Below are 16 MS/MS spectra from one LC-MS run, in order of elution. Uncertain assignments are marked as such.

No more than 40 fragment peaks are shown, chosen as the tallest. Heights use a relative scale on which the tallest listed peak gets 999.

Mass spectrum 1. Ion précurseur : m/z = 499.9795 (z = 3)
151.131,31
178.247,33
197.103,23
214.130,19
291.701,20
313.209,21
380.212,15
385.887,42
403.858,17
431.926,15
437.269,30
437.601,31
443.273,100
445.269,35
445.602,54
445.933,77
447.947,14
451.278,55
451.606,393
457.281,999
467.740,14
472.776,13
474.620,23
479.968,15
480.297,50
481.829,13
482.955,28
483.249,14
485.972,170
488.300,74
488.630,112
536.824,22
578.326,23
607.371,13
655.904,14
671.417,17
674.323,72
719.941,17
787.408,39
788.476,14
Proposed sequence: RLRRQPKYPRK (fairly high, 90%)
Modified residues: none; Molecular formula: C66H116N26O14; Precursor mass error: +0.2 ppm
Peak labels: b4 2+ at 291.701; y10 3+ at 447.947; y8 2+ at 536.824; y10 2+ at 671.417; y6 at 788.476

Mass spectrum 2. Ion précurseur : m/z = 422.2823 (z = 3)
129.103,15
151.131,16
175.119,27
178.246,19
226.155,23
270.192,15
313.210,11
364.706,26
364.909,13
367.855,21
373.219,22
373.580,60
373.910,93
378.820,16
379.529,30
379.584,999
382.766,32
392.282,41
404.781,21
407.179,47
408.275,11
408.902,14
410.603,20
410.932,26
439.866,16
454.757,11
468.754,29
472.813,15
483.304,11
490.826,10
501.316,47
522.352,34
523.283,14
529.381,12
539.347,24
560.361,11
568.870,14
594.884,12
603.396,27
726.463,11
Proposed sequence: RRILPKPTRK (fairly high, 90%)
Modified residues: none; Molecular formula: C56H105N21O12; Precursor mass error: -0.1 ppm
Peak labels: y1-H2O at 129.103; b4 2+ at 270.192; b2 at 313.210; b6 2+ at 382.766; b8-H2O 2+ at 472.813; y4-H2O at 483.304; y4 at 501.316; b4-NH3 at 522.352; y6 at 726.463

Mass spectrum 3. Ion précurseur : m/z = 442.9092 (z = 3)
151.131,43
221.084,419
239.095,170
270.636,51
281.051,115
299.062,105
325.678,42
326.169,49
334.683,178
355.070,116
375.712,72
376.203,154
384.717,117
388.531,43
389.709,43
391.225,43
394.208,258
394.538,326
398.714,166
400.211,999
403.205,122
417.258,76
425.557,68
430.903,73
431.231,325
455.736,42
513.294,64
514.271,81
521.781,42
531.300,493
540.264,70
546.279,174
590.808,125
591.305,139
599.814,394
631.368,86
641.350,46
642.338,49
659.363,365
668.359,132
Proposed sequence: QRFNIHNNRK (high, 99%)
Modified residues: none; Molecular formula: C56H91N23O15; Precursor mass error: -0.5 ppm
Peak labels: y5-NH3 2+ at 326.169; y5 2+ at 334.683; b6-H2O 2+ at 389.709; y6 2+ at 391.225; b6 2+ at 398.714; y3 at 417.258; b7 2+ at 455.736; y4-NH3 at 514.271; y8 2+ at 521.781; y4 at 531.300; b4 at 546.279; b9 2+ at 590.808; b9 2+ M+1 at 591.305; a5 at 631.368; b5-H2O at 641.350; b5-NH3 at 642.338; b5 at 659.363; y5 at 668.359

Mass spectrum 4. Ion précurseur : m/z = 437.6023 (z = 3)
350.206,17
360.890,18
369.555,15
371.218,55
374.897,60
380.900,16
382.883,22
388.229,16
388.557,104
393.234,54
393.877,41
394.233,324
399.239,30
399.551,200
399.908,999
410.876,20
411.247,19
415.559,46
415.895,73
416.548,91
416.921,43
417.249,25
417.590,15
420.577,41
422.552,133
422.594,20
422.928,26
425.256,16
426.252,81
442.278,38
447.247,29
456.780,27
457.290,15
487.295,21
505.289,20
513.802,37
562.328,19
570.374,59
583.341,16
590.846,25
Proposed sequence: KRNWRKPRGI (fairly high, 90%)
Modified residues: none; Molecular formula: C58H99N23O12; Precursor mass error: +0.5 ppm
Peak labels: b5 2+ at 371.218; y4 at 442.278; y7 2+ at 456.780; y8-NH3 2+ at 505.289; y8 2+ at 513.802; y5 at 570.374; y9-NH3 2+ at 583.341

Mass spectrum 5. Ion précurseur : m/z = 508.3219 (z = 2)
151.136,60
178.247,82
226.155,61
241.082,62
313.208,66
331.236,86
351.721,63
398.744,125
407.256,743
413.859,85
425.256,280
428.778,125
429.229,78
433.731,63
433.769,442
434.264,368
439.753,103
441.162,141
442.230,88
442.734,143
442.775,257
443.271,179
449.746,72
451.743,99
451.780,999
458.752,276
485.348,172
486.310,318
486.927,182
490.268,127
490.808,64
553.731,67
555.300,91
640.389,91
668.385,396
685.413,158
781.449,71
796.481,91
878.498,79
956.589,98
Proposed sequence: RRTSAIKAL (high, 99%)
Modified residues: none; Molecular formula: C43H82N16O12; Precursor mass error: -0.6 ppm
Peak labels: b2 at 313.208; y3 at 331.236; b7-NH3 2+ at 398.744; b7 2+ at 407.256; b8-H2O 2+ at 433.769; b8-NH3 2+ at 434.264; b8 2+ at 442.775; b5-NH3 at 555.300; b6-NH3 at 668.385; b6 at 685.413; b7-NH3 at 796.481

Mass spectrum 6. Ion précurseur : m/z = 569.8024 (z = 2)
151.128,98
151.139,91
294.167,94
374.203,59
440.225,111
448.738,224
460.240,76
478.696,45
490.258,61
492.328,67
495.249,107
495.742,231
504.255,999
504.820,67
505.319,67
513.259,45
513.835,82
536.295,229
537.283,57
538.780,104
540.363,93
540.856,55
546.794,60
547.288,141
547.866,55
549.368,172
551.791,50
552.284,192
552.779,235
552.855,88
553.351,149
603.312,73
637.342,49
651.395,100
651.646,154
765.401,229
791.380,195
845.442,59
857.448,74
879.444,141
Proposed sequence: HRIETQNQL (high, 99%)
Modified residues: none; Molecular formula: C47H79N17O16; Precursor mass error: +1.0 ppm
Peak labels: b2 at 294.167; y3 at 374.203; b7 2+ at 440.225; b8-H2O 2+ at 495.249; b8-NH3 2+ at 495.742; b8 2+ at 504.255; b4 at 536.295; y5 at 603.312; b5 at 637.342; b6 at 765.401; y7 at 845.442; b7 at 879.444

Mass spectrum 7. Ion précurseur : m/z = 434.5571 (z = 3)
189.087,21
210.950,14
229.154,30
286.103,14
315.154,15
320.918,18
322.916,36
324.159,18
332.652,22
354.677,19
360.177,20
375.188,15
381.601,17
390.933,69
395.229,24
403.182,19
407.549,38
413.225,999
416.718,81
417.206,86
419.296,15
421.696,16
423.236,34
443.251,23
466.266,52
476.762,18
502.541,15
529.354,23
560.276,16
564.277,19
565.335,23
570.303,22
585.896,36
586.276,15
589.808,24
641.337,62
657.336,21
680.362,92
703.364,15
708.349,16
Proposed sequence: RRFPPYYM(ox)R (fairly high, 90%)
Modified residues: oxidation on M8; Molecular formula: C60H88N18O13S; Precursor mass error: -0.3 ppm
Peak labels: prec-CH4SO 3+ at 413.225; y6 2+ at 421.696; b3-NH3 at 443.251; b8 2+ at 564.277
Probably mixed in: STDVAKTF (2+), giving b2 at 189.087; y3 at 395.229; b4 at 403.182; y4 at 466.266; y5 at 565.335; y6 at 680.362; b7 at 703.364

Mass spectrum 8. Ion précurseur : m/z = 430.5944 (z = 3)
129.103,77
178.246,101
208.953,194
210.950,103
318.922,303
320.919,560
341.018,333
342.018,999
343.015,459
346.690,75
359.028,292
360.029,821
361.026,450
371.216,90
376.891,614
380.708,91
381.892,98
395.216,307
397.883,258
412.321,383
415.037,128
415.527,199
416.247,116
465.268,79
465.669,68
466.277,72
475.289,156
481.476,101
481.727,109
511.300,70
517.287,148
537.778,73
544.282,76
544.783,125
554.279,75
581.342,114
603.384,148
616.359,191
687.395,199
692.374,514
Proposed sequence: VRFNVAKSLQK (fairly high, 90%)
Modified residues: none; Molecular formula: C58H100N18O15; Precursor mass error: -0.1 ppm
Peak labels: y1-H2O at 129.103; y4 at 475.289; b4 at 517.287; y5 at 603.384; b5 at 616.359; b6 at 687.395

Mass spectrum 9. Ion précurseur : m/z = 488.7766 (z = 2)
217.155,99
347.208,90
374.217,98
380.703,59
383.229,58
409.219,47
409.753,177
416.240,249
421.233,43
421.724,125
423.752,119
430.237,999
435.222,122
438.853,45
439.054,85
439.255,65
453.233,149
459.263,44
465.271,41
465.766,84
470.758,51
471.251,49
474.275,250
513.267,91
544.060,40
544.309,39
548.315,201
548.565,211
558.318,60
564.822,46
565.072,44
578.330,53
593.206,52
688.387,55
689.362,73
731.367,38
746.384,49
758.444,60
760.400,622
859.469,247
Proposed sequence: FAKNDLAVV (high, 99%)
Modified residues: none; Molecular formula: C45H73N11O13; Precursor mass error: -0.3 ppm
Peak labels: y2 at 217.155; b3 at 347.208; b7 2+ at 380.703; b8-H2O 2+ at 421.233; b8-NH3 2+ at 421.724; b8 2+ at 430.237; b6 at 689.362; y7 at 758.444; b7 at 760.400; b8 at 859.469

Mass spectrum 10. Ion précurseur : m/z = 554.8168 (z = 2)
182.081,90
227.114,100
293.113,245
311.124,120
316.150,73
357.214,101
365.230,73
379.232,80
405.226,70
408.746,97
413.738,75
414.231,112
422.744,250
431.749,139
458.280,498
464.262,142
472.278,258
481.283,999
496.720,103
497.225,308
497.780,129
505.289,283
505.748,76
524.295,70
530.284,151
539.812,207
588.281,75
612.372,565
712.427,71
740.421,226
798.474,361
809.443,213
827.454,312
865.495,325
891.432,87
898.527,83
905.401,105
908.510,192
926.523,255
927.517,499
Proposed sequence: SRFRPISVF (high, 99%)
Modified residues: none; Molecular formula: C52H81N15O12; Precursor mass error: +0.1 ppm
Peak labels: b2-NH3 at 227.114; b6 2+ at 379.232; b7-H2O 2+ at 413.738; b7-NH3 2+ at 414.231; b7 2+ at 422.744; b8 2+ at 472.278; b4-NH3 at 530.284; b6-NH3 at 740.421; b7-NH3 at 827.454; y7 at 865.495; b8-NH3 at 926.523
Probably mixed in: AEGKLISVEY (2+), giving y1 at 182.081; y2 at 311.124; y4 at 497.225; b6 at 612.372; b8 at 798.474; y8 at 908.510; b9 at 927.517

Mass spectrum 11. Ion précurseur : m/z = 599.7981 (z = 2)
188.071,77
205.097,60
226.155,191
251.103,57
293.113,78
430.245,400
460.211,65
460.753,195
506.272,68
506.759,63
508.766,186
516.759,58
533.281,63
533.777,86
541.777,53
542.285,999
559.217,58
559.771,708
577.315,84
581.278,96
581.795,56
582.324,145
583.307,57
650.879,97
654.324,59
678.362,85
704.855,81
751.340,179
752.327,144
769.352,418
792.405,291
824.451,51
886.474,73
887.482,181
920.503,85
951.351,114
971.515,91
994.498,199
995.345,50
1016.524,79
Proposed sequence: DYKNTFPKW (high, 99%)
Modified residues: none; Molecular formula: C58H79N13O15; Precursor mass error: -0.2 ppm
Peak labels: y1 at 205.097; int. PK at 226.155; a2 at 251.103; y3 at 430.245; y7 2+ at 460.753; y8-H2O 2+ at 533.281; y8-NH3 2+ at 533.777; y8 2+ at 542.285; y4 at 577.315; y5 at 678.362; b6-H2O at 751.340; b6-NH3 at 752.327; b6 at 769.352; y6 at 792.405; y7 at 920.503; b8 at 994.498

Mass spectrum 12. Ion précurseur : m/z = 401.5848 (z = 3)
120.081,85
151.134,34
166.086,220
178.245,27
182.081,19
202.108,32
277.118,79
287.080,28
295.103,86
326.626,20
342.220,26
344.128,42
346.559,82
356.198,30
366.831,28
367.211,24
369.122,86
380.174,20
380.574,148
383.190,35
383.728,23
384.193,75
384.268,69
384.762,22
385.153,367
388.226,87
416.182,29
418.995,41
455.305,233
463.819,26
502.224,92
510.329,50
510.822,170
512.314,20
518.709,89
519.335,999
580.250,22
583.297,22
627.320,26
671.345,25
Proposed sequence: EKRIRLLQF (low, 60%) / VRWKILLQF (very low, 10%)
More than one peptide fits the precursor and some of the fragments.
Peak labels (first sequence): Imm-F at 120.081; y1 at 166.086; y2-NH3 at 277.118; b5 2+ at 342.220; b7 2+ at 455.305; b8-H2O 2+ at 510.329; b8-NH3 2+ at 510.822; b8 2+ at 519.335

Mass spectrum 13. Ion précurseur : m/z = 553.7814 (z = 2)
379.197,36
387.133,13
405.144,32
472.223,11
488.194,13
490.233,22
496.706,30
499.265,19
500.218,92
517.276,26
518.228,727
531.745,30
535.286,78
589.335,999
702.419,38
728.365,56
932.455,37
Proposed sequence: SMADIPLGFGV (fairly high, 90%)
Modified residues: none; Molecular formula: C50H79N11O15S; Precursor mass error: +0.4 ppm
Peak labels: y4 at 379.197; b4-H2O at 387.133; b4 at 405.144; a5 at 490.233; b5-H2O at 500.218; b5 at 518.228; y6 at 589.335; y7 at 702.419; b7 at 728.365; b9 at 932.455

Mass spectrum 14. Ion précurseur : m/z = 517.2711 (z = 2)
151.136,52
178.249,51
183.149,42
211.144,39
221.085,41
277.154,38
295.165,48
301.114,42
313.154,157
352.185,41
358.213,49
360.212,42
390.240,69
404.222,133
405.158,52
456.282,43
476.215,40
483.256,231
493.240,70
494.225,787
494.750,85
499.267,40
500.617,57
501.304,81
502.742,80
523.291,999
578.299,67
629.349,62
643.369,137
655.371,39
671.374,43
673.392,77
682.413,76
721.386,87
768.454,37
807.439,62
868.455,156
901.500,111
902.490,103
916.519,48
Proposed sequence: GENPIPIFF (high, 99%)
Modified residues: none; Molecular formula: C51H72N10O13; Precursor mass error: -0.4 ppm
Peak labels: int. PI-CO at 183.149; int. PI at 211.144; b3 at 301.114; y2 at 313.154; int. PIF at 358.213; b5-H2O at 493.240; b5-NH3 at 494.225; y4 at 523.291; b7 at 721.386; b8 at 868.455

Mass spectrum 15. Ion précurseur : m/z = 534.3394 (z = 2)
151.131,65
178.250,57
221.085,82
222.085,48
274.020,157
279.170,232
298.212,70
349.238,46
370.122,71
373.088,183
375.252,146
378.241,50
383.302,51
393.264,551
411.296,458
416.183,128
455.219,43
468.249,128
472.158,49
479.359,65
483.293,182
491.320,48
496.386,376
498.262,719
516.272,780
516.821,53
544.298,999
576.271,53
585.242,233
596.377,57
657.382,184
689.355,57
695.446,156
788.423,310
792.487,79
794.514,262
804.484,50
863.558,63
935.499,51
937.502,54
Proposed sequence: LLALLPELSV (fairly high, 90%)
Modified residues: none; Molecular formula: C51H90N10O14; Precursor mass error: +0.4 ppm
Peak labels: b3 at 298.212; a4 at 383.302; b4 at 411.296; y5 at 544.298; y6 at 657.382; b8 at 863.558

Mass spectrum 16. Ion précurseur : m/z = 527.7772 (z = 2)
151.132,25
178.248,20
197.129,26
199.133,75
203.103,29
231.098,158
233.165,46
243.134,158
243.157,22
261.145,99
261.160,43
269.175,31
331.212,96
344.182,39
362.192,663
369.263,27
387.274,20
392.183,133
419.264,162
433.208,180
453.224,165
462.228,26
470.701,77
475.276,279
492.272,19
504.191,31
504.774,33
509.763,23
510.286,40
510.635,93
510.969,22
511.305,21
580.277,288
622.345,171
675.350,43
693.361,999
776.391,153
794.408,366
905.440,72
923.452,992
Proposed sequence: FLGDFLTEL (high, 99%)
Modified residues: none; Molecular formula: C51H75N9O15; Precursor mass error: +1.5 ppm
Peak labels: int. TE-CO at 203.103; int. TE at 231.098; a2 at 233.165; y2-H2O at 243.134; y2 at 261.145; b2 at 261.160; y3-H2O at 344.182; y3 at 362.192; b4 at 433.208; y4 at 475.276; b5 at 580.277; y5 at 622.345; b6-H2O at 675.350; b6 at 693.361; b7-H2O at 776.391; b7 at 794.408; b8-H2O at 905.440; b8 at 923.452

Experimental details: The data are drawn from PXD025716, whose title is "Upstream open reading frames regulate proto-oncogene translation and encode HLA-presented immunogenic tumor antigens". Species of origin: Homo sapiens. Sample conditions: material: CD34-enriched hematopoietic progenitor cells from mobilized blood; clinical group: benign (no hematological malignancy); extract: HLA class I peptides (W6/32 immunoaffinity); method: nano-LC-MS/MS, Orbitrap Fusion Lumos, CID, positive. The workflow contained no protease digestion step. Precursors were fragmented using CID.